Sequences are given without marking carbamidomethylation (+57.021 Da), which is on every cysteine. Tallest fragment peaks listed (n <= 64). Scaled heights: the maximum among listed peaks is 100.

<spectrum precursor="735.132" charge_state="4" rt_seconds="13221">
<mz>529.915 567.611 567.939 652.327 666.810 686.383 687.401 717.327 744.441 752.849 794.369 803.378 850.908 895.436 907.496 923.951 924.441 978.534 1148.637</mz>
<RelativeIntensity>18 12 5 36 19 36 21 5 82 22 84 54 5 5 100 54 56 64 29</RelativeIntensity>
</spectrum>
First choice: RNPFHPFSSFDTATLAGLAYGQTVLAR
Chance of being right: 0.90
PTMs: none; Calculated monoisotopic mass: 2936.4933 Da; Explained intensity: 79%; Cleavages seen: 10 of 26; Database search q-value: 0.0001; Protein: Ribonuclease T (rnt, Q88NW8); Location: 131-157; Order not fixed by the main ion series: R1-H5, P6-D11, L15-A16, G21-R27
Peak assignments: 652.327: b_5, 666.810: b_11(2+), 717.327: b_12(2+), 744.441: y_7, 752.849: b_13(2+), 794.369: b_14-H2O(2+), 803.378: b_14(2+), 850.908: b_15-H2O(2+), 895.436: b_16(2+), 907.496: y_8, 923.951: b_17(2+), 978.534: y_9, 1148.637: y_11

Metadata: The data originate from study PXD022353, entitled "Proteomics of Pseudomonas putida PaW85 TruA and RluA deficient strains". The sample under study is from Pseudomonas putida KT2440. Sample details: strain: PaW85 (KT2440 isogenic); material: whole cells; genotype: truA deletion; medium: M9 glucose + casamino acids; time: mid-log phase. The protein sample was treated with trypsin for digestion. The mass spectrometer used for acquisition was LTQ Orbitrap XL.